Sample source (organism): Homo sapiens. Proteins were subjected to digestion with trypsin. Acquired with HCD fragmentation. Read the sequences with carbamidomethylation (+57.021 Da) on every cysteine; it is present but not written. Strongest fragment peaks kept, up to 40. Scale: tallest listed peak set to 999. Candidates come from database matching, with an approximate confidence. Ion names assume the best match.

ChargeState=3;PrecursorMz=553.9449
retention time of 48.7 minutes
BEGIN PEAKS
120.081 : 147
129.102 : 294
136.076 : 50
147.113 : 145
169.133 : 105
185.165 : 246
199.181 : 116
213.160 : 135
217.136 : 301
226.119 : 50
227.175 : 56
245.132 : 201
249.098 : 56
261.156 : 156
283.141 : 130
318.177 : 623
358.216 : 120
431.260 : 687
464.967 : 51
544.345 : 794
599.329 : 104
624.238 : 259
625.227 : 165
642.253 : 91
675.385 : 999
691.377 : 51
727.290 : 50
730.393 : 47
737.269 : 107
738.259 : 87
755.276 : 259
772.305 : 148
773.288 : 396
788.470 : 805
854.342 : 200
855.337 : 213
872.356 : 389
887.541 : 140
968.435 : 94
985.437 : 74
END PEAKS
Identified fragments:
ion	m/z
y1	147.113
y2	261.156
y3	318.177
y4	431.260
y5	544.345
y6	675.385
y7	788.470
y8	887.541
b6	642.253
b7	773.288
b8	872.356
b9	985.437
y1-H2O	129.102
b2-NH3	249.098
b6-H2O	624.238
b6-NH3	625.227
b7-H2O	755.276
b8-H2O	854.342
b8-NH3	855.337
int. VI-CO	185.165
int. LI-CO	199.181
int. VI	213.160
int. IM-CO	217.136
int. LI	227.175
int. IM	245.132
int. IML	358.216
Call: QHSSSN[Deamidated]MVIMLIGNK (prob. 0.90); or Q[Deamidated]HSSSNMVIMLIGNK (prob. 0.05)
Positional isomers that this scan does not fully resolve.
Modifications: deamidation on N6
Molecular formula: C69H118N20O23S2
Monoisotopic mass: 1658.8120 Da
Mass error: +0.5 ppm
Intensity explained: 87%
Bond coverage: 9 of 14
Source protein: Ras-related protein Rab-2B (RAB2B, Q8WUD1)
Position in protein: 106-120
Observed mass: 1658.813 Da